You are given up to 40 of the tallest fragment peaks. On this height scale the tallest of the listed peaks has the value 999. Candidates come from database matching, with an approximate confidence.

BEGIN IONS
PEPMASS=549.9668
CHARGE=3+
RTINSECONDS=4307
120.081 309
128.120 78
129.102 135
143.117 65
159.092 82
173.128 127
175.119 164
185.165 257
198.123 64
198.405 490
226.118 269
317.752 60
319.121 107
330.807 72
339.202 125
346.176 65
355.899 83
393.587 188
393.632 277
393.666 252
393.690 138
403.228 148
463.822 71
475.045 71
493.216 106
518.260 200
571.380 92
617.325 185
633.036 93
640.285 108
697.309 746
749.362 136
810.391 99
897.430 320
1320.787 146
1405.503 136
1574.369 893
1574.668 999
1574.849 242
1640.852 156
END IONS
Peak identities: 175.119 y1, 493.216 y4, 640.285 y5, 697.309 y6, 810.391 y7, 897.430 y8, 185.165 a2, 339.202 int LPQ, 120.081 imm F
ID: LVSLPQLSLGFGC[Carbamidomethyl]TR
Reliability: fairly high
Other contenders: none close
Elemental formula: C73H122N20O21S; Theoretical neutral mass: 1646.8814 Da; Bonds covered: 6 of 14; Order not fixed by the main ion series: L1-L7, G12-T14

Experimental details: Sample origin: Schistosoma mansoni. Sample details: material: esophageal fragment of adult worm; time: adult, 45 days after mouse infection. The digesting enzyme was trypsin. Mass spectrometer: Q Exactive HF.